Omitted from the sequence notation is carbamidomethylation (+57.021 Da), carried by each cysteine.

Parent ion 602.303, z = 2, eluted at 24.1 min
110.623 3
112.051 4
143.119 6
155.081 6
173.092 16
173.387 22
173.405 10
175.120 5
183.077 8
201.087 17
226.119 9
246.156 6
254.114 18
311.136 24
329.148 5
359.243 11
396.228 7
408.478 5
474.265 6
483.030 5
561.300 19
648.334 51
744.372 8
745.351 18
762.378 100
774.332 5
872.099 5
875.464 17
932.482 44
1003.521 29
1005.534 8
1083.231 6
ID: EAAGLNSSDIAR
Assignment confidence: 99%
Modified residues: none; Calculated mass: 1202.5891 Da; Backbone bonds with an ion: 10 of 11; Protein match: ATP-dependent DNA helicase RecG (recG, A0A0D8FYG0); Observed mass: 1202.591 Da; Residues the ladder does not order: E1-A2
Fragment assignments: y1 (175.12); y2 (246.16); y3 (359.24); y4 (474.27); y5 (561.30); y6 (648.33); y7 (762.38); y8 (875.46); y9 (932.48); y10 (1003.52); b2 (201.09); b4 (329.15); y7-H2O (744.37); y7-NH3 (745.35); b2-H2O (183.08); b3-H2O (254.11); b4-H2O (311.14); a2 (173.09)

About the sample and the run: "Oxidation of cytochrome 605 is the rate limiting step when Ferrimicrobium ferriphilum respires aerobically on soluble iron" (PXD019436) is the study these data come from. The sample comes from Ferrimicrobium acidiphilum DSM 19497. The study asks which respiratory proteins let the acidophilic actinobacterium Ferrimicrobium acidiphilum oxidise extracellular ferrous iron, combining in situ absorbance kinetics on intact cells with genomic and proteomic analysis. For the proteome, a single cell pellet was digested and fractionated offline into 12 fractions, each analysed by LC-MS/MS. The sample: run type: fraction series; strain: DSM 19497; material: cells; fraction: basic reverse phase fraction 03. Proteins were digested with trypsin. These are HCD spectra acquired on Orbitrap Fusion.